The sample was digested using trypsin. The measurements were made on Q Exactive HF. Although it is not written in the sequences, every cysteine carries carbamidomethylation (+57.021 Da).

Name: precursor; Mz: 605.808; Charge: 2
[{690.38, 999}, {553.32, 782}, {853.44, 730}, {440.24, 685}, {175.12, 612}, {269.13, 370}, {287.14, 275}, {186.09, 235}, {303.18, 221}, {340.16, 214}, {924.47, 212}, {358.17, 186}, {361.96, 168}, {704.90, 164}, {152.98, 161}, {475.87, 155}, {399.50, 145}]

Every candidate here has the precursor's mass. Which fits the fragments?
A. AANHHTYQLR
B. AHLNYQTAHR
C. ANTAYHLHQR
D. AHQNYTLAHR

Candidate C: ANTAYHLHQR.

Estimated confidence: 99%
Annotation: 175.12 y(1) | 303.18 y(2) | 440.24 y(3) | 553.32 y(4) | 690.38 y(5) | 853.44 y(6) | 924.47 y(7) | 186.09 b(2) | 287.14 b(3) | 358.17 b(4) | 269.13 b(3)-H2O | 340.16 b(4)-H2O